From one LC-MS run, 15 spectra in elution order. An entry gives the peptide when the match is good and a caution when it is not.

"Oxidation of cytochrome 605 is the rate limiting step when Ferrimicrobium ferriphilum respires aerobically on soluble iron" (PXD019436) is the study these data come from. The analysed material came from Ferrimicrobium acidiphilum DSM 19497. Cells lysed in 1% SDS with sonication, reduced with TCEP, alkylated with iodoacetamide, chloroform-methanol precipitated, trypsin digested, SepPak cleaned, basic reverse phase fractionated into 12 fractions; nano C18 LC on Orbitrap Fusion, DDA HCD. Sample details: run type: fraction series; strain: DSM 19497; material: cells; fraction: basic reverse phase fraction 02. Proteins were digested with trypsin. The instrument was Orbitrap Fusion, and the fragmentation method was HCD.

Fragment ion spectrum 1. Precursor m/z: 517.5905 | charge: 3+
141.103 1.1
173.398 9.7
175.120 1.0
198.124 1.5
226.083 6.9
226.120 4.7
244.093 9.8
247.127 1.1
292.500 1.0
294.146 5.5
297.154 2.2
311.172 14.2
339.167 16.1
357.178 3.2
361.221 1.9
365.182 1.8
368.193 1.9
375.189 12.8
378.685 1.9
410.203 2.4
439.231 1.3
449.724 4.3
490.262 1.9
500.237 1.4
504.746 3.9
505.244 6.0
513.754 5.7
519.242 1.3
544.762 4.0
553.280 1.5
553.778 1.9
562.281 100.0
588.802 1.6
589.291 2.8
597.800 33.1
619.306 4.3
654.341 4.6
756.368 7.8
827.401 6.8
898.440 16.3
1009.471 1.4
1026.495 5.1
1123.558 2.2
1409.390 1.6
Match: ENIAPQAAHEEVSR
Confidence: 99%
Marked peaks: y1+ (175.120) | PQ-CO internal (198.124) | b2-H2O+ (226.083) | PQ internal (226.120) | b2+ (244.093) | APQ internal (297.154) | b3-H2O+ (339.167) | b3+ (357.178) | y3+ (361.221) | APQA internal (368.193) | y6++ (378.685) | b4-H2O+ (410.203) | y8++ (449.724) | y4+ (490.262) | y9-H2O++ (504.746) | y9-NH3++ (505.244) | y9++ (513.754) | y10-H2O++ (553.280) | y10-H2O++ isotope (553.778) | y10++ (562.281) | y11-H2O++ (588.802) | y11-NH3++ (589.291) | y11++ (597.800) | y5+ (619.306) | y12++ (654.341) | y6+ (756.368) | y7+ (827.401) | y8+ (898.440) | y9-NH3+ (1009.471) | y9+ (1026.495) | y10+ (1123.558)

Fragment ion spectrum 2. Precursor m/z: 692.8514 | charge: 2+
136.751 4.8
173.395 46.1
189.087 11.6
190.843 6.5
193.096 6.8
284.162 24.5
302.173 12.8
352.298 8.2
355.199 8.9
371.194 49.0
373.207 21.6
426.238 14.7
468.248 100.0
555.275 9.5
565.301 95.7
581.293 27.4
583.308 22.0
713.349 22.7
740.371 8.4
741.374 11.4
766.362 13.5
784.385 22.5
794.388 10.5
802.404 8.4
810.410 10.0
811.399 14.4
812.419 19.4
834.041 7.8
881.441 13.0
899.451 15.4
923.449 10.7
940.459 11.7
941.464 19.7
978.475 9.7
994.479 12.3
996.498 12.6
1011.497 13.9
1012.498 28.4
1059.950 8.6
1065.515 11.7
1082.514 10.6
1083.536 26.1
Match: TSIAAEASAPPP[Oxidation]EK
Confidence: 45%
Also possible: TSIAAEASAPP[Oxidation]PEK, 15%; TSIAAEASAP[Oxidation]PPEK, 10%; something else, 30%
Marked peaks (first sequence): b2+ (189.087) | b3-H2O+ (284.162) | b3+ (302.173) | b4-H2O+ (355.199) | y7++ (371.194) | b4+ (373.207) | b5-H2O+ (426.238) | y4-H2O+ (468.248) | b6-H2O+ (555.275) | y5-H2O+ (565.301) | y5+ (583.308) | b8-H2O+ (713.349) | y7+ (741.374) | b9-H2O+ (784.385) | b9+ (802.404) | y8+ (812.419) | b10-H2O+ (881.441) | b10+ (899.451) | y9-H2O+ (923.449) | y9+ (941.464) | b11-H2O+ (978.475) | y10-H2O+ (994.479) | b11+ (996.498) | y10+ (1012.498) | y11-H2O+ (1065.515) | y11+ (1083.536)

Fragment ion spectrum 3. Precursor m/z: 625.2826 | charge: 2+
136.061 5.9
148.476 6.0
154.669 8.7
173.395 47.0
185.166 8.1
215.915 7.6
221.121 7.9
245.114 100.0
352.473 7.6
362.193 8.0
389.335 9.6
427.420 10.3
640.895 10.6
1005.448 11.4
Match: IVYDDPNTSPE
Confidence: 55%
Also possible: something else, 45%
Marked peaks: a2+ (185.166) | y2+ (245.114) | b9+ (1005.448)

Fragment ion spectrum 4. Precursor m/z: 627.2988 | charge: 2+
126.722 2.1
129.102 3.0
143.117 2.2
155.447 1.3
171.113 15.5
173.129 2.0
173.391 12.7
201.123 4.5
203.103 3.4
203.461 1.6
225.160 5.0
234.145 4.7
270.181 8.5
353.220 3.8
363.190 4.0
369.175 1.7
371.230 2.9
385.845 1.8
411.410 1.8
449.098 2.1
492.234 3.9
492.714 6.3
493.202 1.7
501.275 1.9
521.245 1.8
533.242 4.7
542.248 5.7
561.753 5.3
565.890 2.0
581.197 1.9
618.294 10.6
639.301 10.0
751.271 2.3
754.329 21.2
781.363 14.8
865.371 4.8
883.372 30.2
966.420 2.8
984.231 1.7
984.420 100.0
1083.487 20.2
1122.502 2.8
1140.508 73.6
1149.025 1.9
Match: IGVTQ[Deamidated]DFEESK
Confidence: 99%
Marked peaks: y1-H2O+ (129.102) | a2+ (143.117) | b2+ (171.113) | VT-CO internal (173.129) | VT internal (201.123) | y2+ (234.145) | b3+ (270.181) | b4-H2O+ (353.220) | y3+ (363.190) | b4+ (371.230) | y4+ (492.234) | y8++ (492.714) | y9-H2O++ (533.242) | y9++ (542.248) | y10-H2O++ (561.753) | parent-H2O++ (618.294) | y5+ (639.301) | y6+ (754.329) | y7+ (883.372) | y8+ (984.420) | y9+ (1083.487) | y10-H2O+ (1122.502) | y10+ (1140.508)

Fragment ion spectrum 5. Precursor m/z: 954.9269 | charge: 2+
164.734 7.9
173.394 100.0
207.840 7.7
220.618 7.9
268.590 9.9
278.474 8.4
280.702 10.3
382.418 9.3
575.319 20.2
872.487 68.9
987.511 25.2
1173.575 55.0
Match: EVGDDGYGEDPTVSALER
Confidence: 60%
Also possible: something else, 40%
Marked peaks: y5+ (575.319) | y8+ (872.487) | y9+ (987.511) | y11+ (1173.575)

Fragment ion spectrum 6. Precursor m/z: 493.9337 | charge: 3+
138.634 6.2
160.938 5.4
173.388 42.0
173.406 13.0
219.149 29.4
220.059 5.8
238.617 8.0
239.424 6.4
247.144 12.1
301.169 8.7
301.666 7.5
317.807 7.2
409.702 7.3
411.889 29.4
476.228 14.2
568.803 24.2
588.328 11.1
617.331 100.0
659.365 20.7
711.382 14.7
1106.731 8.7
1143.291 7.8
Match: FVPPSGHVAGVWAR
Confidence: 90%
Marked peaks: a2+ (219.149) | b2+ (247.144) | y12+++ (411.889) | PPSGH internal (476.228) | y11++ (568.803) | y5+ (588.328) | y12++ (617.331) | y6+ (659.365)

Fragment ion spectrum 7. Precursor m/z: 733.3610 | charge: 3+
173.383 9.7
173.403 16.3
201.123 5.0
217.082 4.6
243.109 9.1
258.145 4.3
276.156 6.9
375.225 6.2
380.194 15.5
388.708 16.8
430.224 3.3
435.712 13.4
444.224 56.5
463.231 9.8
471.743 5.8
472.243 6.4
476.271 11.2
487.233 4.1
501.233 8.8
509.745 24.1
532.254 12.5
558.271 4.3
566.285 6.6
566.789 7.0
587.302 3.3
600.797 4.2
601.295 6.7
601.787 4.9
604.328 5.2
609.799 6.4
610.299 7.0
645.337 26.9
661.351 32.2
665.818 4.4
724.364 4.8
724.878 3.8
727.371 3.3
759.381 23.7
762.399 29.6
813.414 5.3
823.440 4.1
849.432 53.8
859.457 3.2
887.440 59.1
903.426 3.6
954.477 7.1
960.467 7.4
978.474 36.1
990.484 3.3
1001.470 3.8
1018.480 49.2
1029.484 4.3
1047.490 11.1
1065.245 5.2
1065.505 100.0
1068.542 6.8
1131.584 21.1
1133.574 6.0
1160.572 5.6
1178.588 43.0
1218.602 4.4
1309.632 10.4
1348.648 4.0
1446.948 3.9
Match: M[Oxidation]RDLLNQMLSESTGQTVEK at M+2
Confidence: 99%
Marked peaks: LS internal (201.123) | SE internal (217.082) | NQ internal (243.109) | y2-H2O+ (258.145) | y2+ (276.156) | y3+ (375.225) | b6++ (380.194) | b7-NH3++ (435.712) | b7++ (444.224) | y4+ (476.271) | LNQM internal (487.233) | b8-NH3++ (501.233) | b8++ (509.745) | b4+ (532.254) | b9++ (566.285) | b9++ isotope (566.789) | y5-NH3+ (587.302) | b10-H2O++ (600.797) | b10-H2O++ isotope (601.295) | y5+ (604.328) | b10++ (609.799) | b10++ isotope (610.299) | b5+ (645.337) | y6+ (661.351) | b6+ (759.381) | y7+ (762.399) | b7-CH4SO+ (823.440) | y8+ (849.432) | b7+ (887.440) | b8-CH4SO+ (954.477) | y9-H2O+ (960.467) | y9+ (978.474) | a8+ (990.484) | b8+ (1018.480) | y10-H2O+ (1047.490) | y10+ (1065.505) | y11-H2O+ (1160.572) | y11+ (1178.588) | b10+ (1218.602) | y12+ (1309.632)

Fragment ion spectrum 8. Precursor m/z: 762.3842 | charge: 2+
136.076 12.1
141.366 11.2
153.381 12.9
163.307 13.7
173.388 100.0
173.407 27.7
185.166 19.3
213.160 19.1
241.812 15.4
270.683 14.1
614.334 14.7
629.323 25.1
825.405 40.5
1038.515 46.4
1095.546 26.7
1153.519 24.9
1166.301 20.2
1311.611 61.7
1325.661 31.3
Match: LVSADGGVFNFGNAR
Confidence: 90%
Marked peaks: a2+ (185.166) | b2+ (213.160) | y7+ (825.405) | y10+ (1038.515) | y13+ (1311.611)

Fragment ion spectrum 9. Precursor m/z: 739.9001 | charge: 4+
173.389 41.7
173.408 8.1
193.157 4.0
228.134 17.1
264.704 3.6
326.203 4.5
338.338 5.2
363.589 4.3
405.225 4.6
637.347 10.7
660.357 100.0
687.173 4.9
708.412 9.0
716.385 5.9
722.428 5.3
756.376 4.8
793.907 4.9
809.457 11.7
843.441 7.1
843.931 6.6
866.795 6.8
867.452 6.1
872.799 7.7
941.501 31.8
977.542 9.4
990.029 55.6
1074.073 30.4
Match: INLPAGAATPAPPVGTALGPHGIQTMEFVK at M+1
Confidence: 60%
Also possible: something else, 40%
Marked peaks: b2+ (228.134) | LGPH internal (405.225) | y19+++ (660.357) | b8+ (708.412) | y21+++ (716.385) | b9+ (809.457) | y16++ (843.441) | y18++ (941.501) | b11+ (977.542) | y19++ (990.029) | y21++ (1074.073)

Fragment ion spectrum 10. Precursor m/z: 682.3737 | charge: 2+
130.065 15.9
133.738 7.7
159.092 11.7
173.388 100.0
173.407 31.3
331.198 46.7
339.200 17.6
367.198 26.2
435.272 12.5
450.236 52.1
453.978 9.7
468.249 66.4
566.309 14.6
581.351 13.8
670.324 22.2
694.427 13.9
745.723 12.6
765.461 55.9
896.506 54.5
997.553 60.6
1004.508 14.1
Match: VN[Ammonia-loss]GLTMAILHPSK
Confidence: 70%
Also possible: something else, 30%
Marked peaks: y3+ (331.198) | y6-NH3++ (339.200) | b4+ (367.198) | AILH internal (435.272) | b5-H2O+ (450.236) | b5+ (468.249) | y5+ (581.351) | b7+ (670.324) | y6+ (694.427) | y7+ (765.461) | b9+ (896.506) | y9+ (997.553)

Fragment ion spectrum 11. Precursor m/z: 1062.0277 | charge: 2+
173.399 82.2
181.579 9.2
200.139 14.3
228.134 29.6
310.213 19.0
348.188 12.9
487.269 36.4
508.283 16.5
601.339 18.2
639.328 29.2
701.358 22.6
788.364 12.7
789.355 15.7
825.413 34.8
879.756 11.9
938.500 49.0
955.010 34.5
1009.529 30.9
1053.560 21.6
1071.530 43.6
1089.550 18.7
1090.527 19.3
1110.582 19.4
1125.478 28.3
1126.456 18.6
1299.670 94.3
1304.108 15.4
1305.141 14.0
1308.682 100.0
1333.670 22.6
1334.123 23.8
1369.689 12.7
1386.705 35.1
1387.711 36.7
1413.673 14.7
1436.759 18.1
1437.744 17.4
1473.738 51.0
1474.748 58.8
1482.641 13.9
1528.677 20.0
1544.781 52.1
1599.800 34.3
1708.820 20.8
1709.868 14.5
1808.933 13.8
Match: NLSTYASSPIW[Oxidation]SVVDGPWK
Confidence: 35%
Also possible: something else, 65%
Marked peaks: a2+ (200.139) | b2+ (228.134) | y4+ (487.269) | y6+ (701.358) | y9-H2O+ (1071.530) | y9+ (1089.550) | y11+ (1299.670) | y12-NH3+ (1369.689) | y12+ (1386.705) | y12+ isotope (1387.711) | y13+ (1473.738) | y13+ isotope (1474.748) | y14+ (1544.781)

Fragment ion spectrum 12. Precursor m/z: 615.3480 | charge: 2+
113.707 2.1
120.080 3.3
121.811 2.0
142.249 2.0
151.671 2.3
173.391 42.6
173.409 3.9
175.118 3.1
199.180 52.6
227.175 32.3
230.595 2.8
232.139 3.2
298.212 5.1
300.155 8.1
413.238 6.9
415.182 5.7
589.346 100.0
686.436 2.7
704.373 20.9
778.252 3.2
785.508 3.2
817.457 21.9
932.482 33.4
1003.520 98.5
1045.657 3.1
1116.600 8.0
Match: LLAN[Deamidated]LDPLFGR
Confidence: 99%
Marked peaks: imm. F (120.080) | y1+ (175.118) | a2+ (199.180) | b2+ (227.175) | y2+ (232.139) | b3+ (298.212) | LAN[Deamidated] internal (300.155) | b4+ (413.238) | AN[Deamidated]LD internal (415.182) | y5+ (589.346) | y6+ (704.373) | y7+ (817.457) | y8+ (932.482) | y9+ (1003.520) | y10+ (1116.600)

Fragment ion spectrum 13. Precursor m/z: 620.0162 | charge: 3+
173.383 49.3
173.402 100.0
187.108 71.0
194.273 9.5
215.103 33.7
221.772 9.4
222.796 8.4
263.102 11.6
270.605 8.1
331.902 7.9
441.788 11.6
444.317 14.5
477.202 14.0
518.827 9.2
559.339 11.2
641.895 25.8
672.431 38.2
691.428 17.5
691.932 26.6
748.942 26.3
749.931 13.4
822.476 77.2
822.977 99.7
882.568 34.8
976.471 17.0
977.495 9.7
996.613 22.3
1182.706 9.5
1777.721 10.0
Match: DVFDVTGKNPLLDIALK
Confidence: 99%
Marked peaks: a2+ (187.108) | b2+ (215.103) | FD internal (263.102) | y8++ (441.788) | y4+ (444.317) | b4+ (477.202) | y5+ (559.339) | y12++ (641.895) | y6+ (672.431) | y13++ (691.428) | y13++ isotope (691.932) | y14++ (748.942) | y15++ (822.476) | y15++ isotope (822.977) | y8+ (882.568) | b9+ (976.471) | y9+ (996.613)

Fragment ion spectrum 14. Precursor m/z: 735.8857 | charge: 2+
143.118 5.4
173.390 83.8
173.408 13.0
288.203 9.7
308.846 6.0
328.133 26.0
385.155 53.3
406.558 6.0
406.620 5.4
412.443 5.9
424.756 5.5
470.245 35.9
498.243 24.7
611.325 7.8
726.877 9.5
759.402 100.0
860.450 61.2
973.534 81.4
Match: C[Pyro-carbamidomethyl]LAGILTPSTGEIR
Confidence: 40%
Also possible: something else, 60%
Marked peaks: y2+ (288.203) | b3+ (328.133) | b4+ (385.155) | a5+ (470.245) | b5+ (498.243) | b6+ (611.325) | parent-H2O++ (726.877) | y7+ (759.402) | y8+ (860.450) | y9+ (973.534)

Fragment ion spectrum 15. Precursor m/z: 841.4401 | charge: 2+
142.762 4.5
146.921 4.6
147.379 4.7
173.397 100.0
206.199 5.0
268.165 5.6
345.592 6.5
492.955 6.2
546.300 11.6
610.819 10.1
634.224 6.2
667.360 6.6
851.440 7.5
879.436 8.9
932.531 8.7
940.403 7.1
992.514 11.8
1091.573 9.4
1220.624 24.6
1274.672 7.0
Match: IGVM[Oxidation]YLGELVELATAS
Confidence: 85%
Also possible: something else, 15%
Marked peaks: b8+ (879.436) | b9+ (992.514) | b10+ (1091.573) | b11+ (1220.624)